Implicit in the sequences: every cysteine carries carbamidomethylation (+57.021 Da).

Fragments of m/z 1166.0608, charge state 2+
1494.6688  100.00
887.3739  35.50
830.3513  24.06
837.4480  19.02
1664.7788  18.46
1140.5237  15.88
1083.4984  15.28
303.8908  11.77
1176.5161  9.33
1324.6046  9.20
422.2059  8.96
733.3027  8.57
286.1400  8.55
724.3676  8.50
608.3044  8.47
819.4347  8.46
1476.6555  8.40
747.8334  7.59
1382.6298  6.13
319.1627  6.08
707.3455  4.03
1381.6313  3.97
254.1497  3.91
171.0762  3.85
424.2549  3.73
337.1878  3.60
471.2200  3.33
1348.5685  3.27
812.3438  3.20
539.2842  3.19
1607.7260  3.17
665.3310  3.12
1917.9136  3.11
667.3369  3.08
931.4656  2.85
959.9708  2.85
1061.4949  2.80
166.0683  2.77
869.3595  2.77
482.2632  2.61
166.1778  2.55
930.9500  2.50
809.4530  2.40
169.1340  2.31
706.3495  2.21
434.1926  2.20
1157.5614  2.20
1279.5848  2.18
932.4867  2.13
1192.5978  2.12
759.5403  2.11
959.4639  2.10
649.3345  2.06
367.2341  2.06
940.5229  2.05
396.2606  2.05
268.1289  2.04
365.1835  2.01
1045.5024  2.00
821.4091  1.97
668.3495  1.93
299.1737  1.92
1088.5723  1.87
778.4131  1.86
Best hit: DGLQGPVGLP(ox)GP(ox)AGPVGPP(ox)GEDGDK
How sure: 0.75
Observed mass: 2330.107 Da
Ion assignments: int. P(ox)G (171.0762); int. GPV (254.1497); b(3)-H2O (268.1289); b(3) (286.1400); int. GLQ (299.1737); y(3) (319.1627); int. PVGL (367.2341); y(4) (434.1926); b(5) (471.2200); b(7)-H2O (649.3345); b(7) (667.3369); b(8)-H2O (706.3495); b(8)-NH3 (707.3455); b(8) (724.3676); y(7) (733.3027); y(16)^2 (747.8334); a(9) (809.4530); y(8)-H2O (812.3438); b(9)-H2O (819.4347); y(8) (830.3513); b(9) (837.4480); y(9)-H2O (869.3595); y(9) (887.3739); y(20)^2 (930.9500); b(10)-H2O (932.4867); y(21)^2 (959.4639); y(21)^2+i (959.9708); y(11) (1083.4984); y(12) (1140.5237); parent-NH3^2 (1157.5614); y(14) (1324.6046); y(15) (1381.6313); y(15)+i (1382.6298); y(16)-H2O (1476.6555); y(16) (1494.6688); y(17) (1607.7260); y(18) (1664.7788); y(21) (1917.9136)

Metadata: The specimen is from Mus musculus. Recorded for this sample: strain: C57BL/6J; genotype: wild type; material: peritoneum; site: distant wound; treatment: surface matrix labeling with NHS-biotin and distant injury; time: 24 hours post injury; extract: streptavidin pulldown of biotin-labeled matrix. Digestion was done with trypsin. For these measurements the instrument was Q Exactive HF and fragmentation was done by HCD.